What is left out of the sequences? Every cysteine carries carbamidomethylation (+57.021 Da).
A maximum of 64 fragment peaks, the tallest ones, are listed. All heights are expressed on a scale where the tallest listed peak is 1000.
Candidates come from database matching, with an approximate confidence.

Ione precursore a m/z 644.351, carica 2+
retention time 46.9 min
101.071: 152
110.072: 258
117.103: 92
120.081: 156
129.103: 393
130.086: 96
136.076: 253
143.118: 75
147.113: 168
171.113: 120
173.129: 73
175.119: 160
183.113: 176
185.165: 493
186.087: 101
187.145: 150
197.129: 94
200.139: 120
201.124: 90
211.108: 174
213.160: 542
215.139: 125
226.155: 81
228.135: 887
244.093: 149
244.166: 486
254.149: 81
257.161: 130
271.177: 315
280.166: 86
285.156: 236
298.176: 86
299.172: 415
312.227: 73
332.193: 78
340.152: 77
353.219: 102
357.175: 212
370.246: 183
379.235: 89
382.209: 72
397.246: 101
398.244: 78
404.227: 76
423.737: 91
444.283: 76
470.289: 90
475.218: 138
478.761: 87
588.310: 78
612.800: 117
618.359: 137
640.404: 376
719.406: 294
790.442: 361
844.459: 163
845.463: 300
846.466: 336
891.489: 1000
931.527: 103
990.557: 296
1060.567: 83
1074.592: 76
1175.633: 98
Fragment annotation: 228.135 is b2; 244.166 is y2; 129.103 is y1-H2O; 640.404 is y6; 136.076 is Y immonium; 357.175 is b3; 211.108 is b2-NH3; 147.113 is y1; 101.071 is Q immonium; 200.139 is a2; 931.527 is y8; 397.246 is int PVTV; 130.086 is y1-NH3; 280.166 is int PVT-H2O; 298.176 is int PVT; 1060.567 is y9; 226.155 is y2-H2O; 340.152 is b3-NH3; 444.283 is y4
Proposed peptide: LNEYQPVTVPK
Match confidence: high
Monoisotopic mass: 1286.6871 Da | Intensity explained: 32% | Cleavages seen: 6 of 10 | Protein match: Uncharacterized protein (Esi_0109_0039, D7FHL7) | Location: 85-95 | Organism: Ectocarpus siliculosus
Further peaks fit a co-eluting peptide: LGGAVTATTLTGAR, charge 2, m/z 644.87; its peaks: 171.113 is b2; 175.119 is y1; 299.172 is b4; 404.227 is y4; 618.359 is y6; 719.406 is y7; 790.442 is y8; 891.489 is y9; 990.557 is y10; 1175.633 is y13

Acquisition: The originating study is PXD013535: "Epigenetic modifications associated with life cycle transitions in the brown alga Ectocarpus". The analysed material came from Ectocarpus siliculosus. Digestion of the proteins employed trypsin. Mass spectrometer Q Exactive HF-X, fragmentation HCD.